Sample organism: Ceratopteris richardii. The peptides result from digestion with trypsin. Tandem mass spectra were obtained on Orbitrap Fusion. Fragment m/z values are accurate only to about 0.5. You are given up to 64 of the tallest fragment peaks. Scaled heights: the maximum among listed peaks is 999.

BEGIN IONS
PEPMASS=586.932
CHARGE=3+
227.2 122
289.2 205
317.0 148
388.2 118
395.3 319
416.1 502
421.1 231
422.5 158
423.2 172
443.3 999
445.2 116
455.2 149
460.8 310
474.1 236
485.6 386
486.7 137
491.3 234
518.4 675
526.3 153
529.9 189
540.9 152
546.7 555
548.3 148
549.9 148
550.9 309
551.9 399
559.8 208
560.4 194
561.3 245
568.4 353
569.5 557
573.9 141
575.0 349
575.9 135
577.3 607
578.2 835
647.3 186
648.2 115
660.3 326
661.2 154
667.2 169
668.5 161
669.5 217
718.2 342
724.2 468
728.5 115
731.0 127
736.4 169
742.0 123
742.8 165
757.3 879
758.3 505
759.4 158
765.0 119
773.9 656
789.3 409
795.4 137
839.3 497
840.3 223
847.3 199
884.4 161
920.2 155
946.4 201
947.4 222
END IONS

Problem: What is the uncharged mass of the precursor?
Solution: From (m/z − 1.00728) × 3 we get 1757.774 Da.

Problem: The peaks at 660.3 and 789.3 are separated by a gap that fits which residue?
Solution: Delta = 129.0; match: glutamate (E) (residue mass 129.0).

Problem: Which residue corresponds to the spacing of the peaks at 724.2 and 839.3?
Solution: Peak-to-peak difference 115.1; matches aspartate (D), residue mass 115.0.

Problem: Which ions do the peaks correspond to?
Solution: 395.3: b7++, 423.2: y3, 460.8: b8++, 485.6: y8++, 518.4: b9++, 546.7: b10++, 561.3: b5, 660.3: b6, 661.2: b6 13C, 667.2: y5, 724.2: y6, 742.8: b13++, 789.3: b7, 839.3: y7, 840.3: y7 13C

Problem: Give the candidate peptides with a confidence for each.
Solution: VHNPIVEMDGDEM(ox)TR 0.99

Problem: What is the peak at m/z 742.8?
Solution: The ion b13++ accounts for m/z 742.8: the first 13 residues (VHNPIVEMDGDEM), charge 2+.

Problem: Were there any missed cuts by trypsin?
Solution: Missed cleavages: none.

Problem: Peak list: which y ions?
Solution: y3, y5, y6, y7 and y8.

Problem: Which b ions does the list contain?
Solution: b5, b6, b7, b8, b9, b10 and b13.